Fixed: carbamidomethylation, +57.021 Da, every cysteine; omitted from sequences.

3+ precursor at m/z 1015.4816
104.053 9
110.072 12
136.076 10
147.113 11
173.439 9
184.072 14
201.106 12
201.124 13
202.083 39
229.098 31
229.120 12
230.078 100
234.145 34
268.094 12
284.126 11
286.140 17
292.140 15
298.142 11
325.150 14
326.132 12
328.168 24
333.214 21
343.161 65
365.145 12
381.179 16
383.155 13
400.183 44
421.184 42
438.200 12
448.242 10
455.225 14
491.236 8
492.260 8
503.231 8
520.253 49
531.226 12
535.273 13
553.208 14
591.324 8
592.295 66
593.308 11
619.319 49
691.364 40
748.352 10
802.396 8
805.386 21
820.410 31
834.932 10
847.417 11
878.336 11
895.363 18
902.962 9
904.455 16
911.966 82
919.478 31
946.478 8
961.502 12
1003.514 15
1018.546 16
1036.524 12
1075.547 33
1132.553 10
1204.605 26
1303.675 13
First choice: NDLGMSNYPMVPGHEVVGEVVEVGSDVSK, 99%
Mods: none; Chemical formula: C130H206N34O46S2; Theoretical neutral mass: 3043.4267 Da; Precursor error: -1.2 ppm; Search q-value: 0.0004; Precursor neutral mass: 3043.423 Da; Order not shown by the fragments: N1-D2, S6-Y8, P9-M10, P12-G13, H14-V16, G18-E19
Annotated peaks:
104.053 immonium M
110.072 immonium H
136.076 immonium Y
147.113 y1
201.124 int. DL-CO
202.083 a2
229.120 int. DL
230.078 b2
234.145 y2
286.140 int. DLG
292.140 int. PGH
325.150 b3-H2O
326.132 b3-NH3
328.168 int. PMV
333.214 y3
343.161 b3
365.145 int. SNY
383.155 b4-NH3
400.183 b4
421.184 int. PGHE
448.242 y4
491.236 int. YPMV
503.231 a5
520.253 int. PGHEV
531.226 b5
535.273 y5
592.295 y6
619.319 int. PGHEVV
691.364 y7
802.396 y8-H2O
820.410 y8
834.932 y16++
878.336 b8-NH3
895.363 b8
902.962 y18-H2O++
911.966 y18++
919.478 y9
961.502 y19++
1018.546 y10
1075.547 y21++
1204.605 y12
1303.675 y13

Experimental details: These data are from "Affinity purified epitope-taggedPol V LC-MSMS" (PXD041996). Biological source: Arabidopsis thaliana. Recorded for this sample: strain: T87 cell line; material: cultured cells; genotype: stably expressing 3xFLAG-10xHis-NRPE1 and GFP; extract: anti-FLAG affinity purified Pol V complex; medium: JPL3 medium. Proteins were proteolysed with trypsin. Mass spectrometer: Q Exactive. Fragmentation method: HCD.